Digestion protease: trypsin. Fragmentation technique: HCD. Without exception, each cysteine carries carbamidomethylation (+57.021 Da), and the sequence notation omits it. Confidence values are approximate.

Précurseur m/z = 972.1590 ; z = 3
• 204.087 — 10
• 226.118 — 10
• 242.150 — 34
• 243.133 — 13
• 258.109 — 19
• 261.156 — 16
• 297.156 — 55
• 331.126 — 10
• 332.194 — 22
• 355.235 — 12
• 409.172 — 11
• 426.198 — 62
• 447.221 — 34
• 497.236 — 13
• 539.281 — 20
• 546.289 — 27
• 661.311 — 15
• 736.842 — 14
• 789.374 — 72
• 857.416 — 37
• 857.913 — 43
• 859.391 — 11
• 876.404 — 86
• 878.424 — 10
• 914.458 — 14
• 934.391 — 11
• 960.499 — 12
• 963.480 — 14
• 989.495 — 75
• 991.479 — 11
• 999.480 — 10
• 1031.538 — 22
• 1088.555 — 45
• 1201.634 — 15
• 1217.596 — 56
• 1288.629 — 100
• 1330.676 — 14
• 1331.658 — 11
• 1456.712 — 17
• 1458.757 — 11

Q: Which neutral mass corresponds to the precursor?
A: It comes to 2913.455 Da, via (m/z − 1.00728) × 3.

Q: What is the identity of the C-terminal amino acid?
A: Lysine (K).

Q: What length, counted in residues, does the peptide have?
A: The peptide is 28 residues long.

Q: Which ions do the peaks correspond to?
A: 261.156 (y2); 332.194 (y3); 447.221 (y4); 546.289 (y5); 661.311 (y6); 789.374 (y8); 876.404 (y9); 989.495 (y10); 1201.634 (y12); 1330.676 (y13); 1458.757 (y14); 242.150 (b2); 355.235 (b3); 960.499 (b8); 1031.538 (b9); 1088.555 (b10); 1217.596 (b11); 1288.629 (b12); 1456.712 (b14); 857.416 (b16^2); 963.480 (b18^2); 859.391 (y9-NH3); 243.133 (int. EL); 258.109 (int. QE); 297.156 (int. PAQ); 331.126 (int. SGAD); 426.198 (int. PAQE); 539.281 (int. PAQEL); 857.913 (b16^2+i)

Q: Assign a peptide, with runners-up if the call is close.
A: LQIFASHYAGEAPAQELVLSGADVDANK
Estimated probability: 99%
Next best: n/a

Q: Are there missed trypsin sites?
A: None.